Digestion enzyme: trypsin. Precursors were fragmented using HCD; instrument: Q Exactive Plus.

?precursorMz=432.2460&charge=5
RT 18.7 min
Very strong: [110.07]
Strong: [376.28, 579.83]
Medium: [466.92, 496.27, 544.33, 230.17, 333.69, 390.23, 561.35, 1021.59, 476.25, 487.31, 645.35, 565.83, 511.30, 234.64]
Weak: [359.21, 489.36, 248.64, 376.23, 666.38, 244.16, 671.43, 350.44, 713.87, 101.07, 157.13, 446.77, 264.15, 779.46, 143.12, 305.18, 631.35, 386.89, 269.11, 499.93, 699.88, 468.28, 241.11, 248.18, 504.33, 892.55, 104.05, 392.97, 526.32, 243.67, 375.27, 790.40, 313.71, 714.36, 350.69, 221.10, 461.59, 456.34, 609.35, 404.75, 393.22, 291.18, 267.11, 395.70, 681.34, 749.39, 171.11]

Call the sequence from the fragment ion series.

A neutral mass of 2156.194 Da follows from the precursor at m/z 432.2460 with charge 5+.

Reading the y ions from the C-terminus, with water plus a proton (19.018) as the start:
y1 376.28: +357.26 = K(+229.16)
y2 504.33: +128.05 = Q
y3 561.35: +57.02 = G
Taking the last y ion from MH+ leaves 1595.85 = a stretch that the mass alone does not identify

b ladder as read from the N-terminus, with a proton (1.007) as the base:
b1 359.21: +358.20 = E with the terminal +229.16
b2 496.27: +137.06 = H
b3 609.35: +113.08 = L/I
b4 666.38: +57.03 = G
b5 779.46: +113.08 = L/I
b6 892.55: +113.09 = L/I
b7 1021.59: +129.04 = E

b 1021.59 plus y 561.35 differs from the neutral mass plus two protons by 575.27 = a stretch that the mass alone does not identify

Result: (tmt)-EHLGLLE(575.27 Da)GQK(tmt), incomplete where a mass is shown. Any L could be I.

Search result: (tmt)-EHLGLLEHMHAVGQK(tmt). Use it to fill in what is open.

HMHAV accounts for the 575.27 gap (calc. 575.264).
Peptide mass: 2156.193 Da (calculated).

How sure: secure, 99%
Explained peaks: 376.28 (y1 +K(tmt)), 504.33 (y2 +Q), 561.35 (y3 +G), 359.21 (b1 +(tmt)-E), 496.27 (b2 +H), 248.64 (b2 2+), 609.35 (b3 +L), 305.18 (b3 2+), 666.38 (b4 +G), 333.69 (b4 2+), 779.46 (b5 +L), 390.23 (b5 2+), 892.55 (b6 +L), 446.77 (b6 2+), 1021.59 (b7 +E), 511.30 (b7 2+), 579.83 (b8 2+ +H), 386.89 (b8 3+), 645.35 (b9 2+ +M), 713.87 (b10 2+ +H), 476.25 (b10 3+), 749.39 (b11 2+ +A), 499.93 (b11 3+), 487.31 (y2-NH3), 244.16 (y2-NH3 2+), 544.33 (y3-NH3), 468.28 (a2), 143.12 (LG-CO internal), 171.11 (LG internal), 241.11 (HM-CO internal), 267.11 (EH internal), 269.11 (HM internal), 101.07 (imm. Q), 104.05 (imm. M), 110.07 (imm. H), 230.17 (cleaved tag)